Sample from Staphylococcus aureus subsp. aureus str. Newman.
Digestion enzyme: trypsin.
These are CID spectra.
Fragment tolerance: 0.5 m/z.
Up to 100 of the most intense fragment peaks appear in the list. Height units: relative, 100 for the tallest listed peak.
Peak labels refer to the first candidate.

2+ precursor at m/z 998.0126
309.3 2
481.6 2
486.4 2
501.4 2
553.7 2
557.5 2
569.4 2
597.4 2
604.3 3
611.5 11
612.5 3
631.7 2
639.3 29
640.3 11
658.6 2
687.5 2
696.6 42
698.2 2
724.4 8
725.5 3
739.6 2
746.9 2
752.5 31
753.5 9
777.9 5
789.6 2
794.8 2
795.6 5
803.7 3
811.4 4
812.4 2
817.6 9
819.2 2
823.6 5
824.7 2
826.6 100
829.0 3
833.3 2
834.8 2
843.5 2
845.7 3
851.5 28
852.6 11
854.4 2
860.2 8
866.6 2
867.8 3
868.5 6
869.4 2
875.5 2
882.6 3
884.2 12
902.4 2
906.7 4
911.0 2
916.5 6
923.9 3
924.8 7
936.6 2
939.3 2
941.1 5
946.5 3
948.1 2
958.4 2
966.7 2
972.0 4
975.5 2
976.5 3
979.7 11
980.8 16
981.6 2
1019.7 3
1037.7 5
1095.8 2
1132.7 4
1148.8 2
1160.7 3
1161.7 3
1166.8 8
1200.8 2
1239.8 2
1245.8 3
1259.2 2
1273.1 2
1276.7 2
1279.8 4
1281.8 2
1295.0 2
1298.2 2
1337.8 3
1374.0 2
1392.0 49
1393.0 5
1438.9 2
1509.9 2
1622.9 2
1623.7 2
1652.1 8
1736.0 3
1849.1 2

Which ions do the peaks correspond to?
486.4 (y4); 557.5 (y5); 795.6 (y7); 924.8 (y8); 1037.7 (y9); 1166.8 (y10); 1392.0 (y12); 696.6 (y12++); 1652.1 (y14); 826.6 (y14++); 884.2 (y15++); 604.3 (b5); 1200.8 (b10); 1337.8 (b11); 1622.9 (b14); 1736.0 (b15); 906.7 (y8-H2O); 1019.7 (y9-H2O); 639.3 (y11-H2O++); 1374.0 (y12-H2O); 817.6 (y14-H2O++); 811.4 (b7-H2O); 1393.0 (y12 iso1); 1623.7 (b14 iso1)

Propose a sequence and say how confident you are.
* NNDPYPQELEHTALLIK, 99%

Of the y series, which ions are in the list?
y4, y5, y7, y8, y9, y10, y12, y14 and y15.

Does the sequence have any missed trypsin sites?
None were missed.

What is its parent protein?
Coproporphyrin III ferrochelatase (cpfC, P64124), residues 191 to 207.

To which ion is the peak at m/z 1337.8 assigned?
You are looking at b11 at m/z 1337.8, which corresponds to the first 11 residues (NNDPYPQELEH), charge 1+.